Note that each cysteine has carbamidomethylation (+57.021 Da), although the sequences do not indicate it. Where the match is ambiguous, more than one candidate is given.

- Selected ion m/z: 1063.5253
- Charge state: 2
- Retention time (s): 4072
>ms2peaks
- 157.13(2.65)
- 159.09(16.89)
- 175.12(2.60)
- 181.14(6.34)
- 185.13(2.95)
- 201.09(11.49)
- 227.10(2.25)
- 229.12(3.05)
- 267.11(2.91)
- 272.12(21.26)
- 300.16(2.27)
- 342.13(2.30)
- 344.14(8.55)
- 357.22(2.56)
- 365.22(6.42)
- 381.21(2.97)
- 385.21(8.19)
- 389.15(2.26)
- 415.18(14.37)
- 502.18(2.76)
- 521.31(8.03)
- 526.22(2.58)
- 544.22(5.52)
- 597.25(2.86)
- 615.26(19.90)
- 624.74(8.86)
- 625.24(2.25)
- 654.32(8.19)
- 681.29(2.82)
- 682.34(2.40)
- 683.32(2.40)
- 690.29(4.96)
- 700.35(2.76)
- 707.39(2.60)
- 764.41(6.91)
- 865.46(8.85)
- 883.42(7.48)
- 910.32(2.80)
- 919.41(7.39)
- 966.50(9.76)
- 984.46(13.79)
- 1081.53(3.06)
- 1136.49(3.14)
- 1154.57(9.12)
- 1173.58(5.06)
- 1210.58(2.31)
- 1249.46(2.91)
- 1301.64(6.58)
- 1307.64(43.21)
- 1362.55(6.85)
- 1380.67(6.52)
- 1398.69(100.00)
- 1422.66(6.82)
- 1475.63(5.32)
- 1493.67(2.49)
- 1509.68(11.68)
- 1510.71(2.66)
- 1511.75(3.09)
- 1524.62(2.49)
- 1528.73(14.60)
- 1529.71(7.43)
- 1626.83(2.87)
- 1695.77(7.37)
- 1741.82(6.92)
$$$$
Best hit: AEAIDDIPFGITSNSDVFSK - 0.99
Molecular formula: C94H144N22O34
Source protein: Protein disulfide-isomerase (P4HB, P07237)
Protein's organism: Homo sapiens
Precursor neutral mass: 2125.036 Da
Residues the ladder does not order: A1-E2, G10-I11, S13-N14, S15-V17, F18-K20
Interpreted peaks:
381.21,y3
682.34,y6
883.42,y8
984.46,y9
1154.57,y11
1301.64,y12
1398.69,y13
1741.82,y16
201.09,b2
272.12,b3
385.21,b4
615.26,b6
597.25,b6-H2O
357.22,a4
157.13,internal AI-CO
185.13,internal AI
229.12,internal ID
300.16,internal AID
344.14,internal IDD
415.18,internal AIDD

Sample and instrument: The sample comes from Homo sapiens. Sample details: strain: HCA2-hTert; material: primary fibroblasts; genotype: wild type; treatment: heavy SILAC labeling (13C6 Arg, 13C6 Lys); time: 4 days of labeling; medium: SILAC MEM with 15% dialyzed FBS; setting: confluent quiescent culture; fraction: 4. MS2 fragmentation method: HCD.